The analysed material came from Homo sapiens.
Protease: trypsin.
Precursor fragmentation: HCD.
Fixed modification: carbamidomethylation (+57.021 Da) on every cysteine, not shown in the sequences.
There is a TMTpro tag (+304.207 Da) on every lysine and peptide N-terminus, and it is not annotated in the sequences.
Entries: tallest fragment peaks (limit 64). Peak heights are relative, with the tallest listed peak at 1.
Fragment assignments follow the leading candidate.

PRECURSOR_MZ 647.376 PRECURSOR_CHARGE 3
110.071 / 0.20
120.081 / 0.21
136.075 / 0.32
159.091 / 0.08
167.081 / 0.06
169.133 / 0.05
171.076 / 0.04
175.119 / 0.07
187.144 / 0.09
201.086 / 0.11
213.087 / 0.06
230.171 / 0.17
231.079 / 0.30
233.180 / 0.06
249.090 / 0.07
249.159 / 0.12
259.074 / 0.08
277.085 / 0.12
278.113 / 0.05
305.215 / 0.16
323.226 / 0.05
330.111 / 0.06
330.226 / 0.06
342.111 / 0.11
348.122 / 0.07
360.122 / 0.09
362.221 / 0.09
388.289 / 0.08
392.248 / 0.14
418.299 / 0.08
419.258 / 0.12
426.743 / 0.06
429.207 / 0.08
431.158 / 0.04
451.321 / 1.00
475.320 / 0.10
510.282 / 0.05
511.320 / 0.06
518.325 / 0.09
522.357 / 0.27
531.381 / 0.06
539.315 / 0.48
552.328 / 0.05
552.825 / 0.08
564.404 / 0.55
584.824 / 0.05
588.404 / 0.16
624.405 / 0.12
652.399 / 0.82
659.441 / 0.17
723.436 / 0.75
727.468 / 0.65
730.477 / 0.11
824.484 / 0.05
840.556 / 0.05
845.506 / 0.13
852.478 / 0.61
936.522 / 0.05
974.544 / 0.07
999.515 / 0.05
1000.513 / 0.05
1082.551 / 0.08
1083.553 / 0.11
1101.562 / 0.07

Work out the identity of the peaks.
451.321 y_1 +K, 564.404 y_2 +I, 727.468 y_3 +Y, 840.556 y_4 +I, 392.248 b_1 +S, 539.315 b_2 +F, 652.399 b_3 +I, 723.436 b_4 +A, 852.478 b_5 +E, 999.515 b_6 +M(ox), 1082.551 b_7-H2O, 511.320 a_2, 624.405 a_3, 824.484 a_5, 201.086 internal-AE, 231.079 internal-M(ox)T-H2O, 249.090 internal-M(ox)T, 259.074 internal-EM(ox)-H2O, 277.085 internal-EM(ox), 330.111 internal-AEM(ox)-H2O, 348.122 internal-AEM(ox), 120.081 imm(F), 136.075 imm(Y), 305.215 tag ion, 1000.513 b_6 M+1

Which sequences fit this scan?
SFIAEM(ox)TIYIK (very strong, 99%)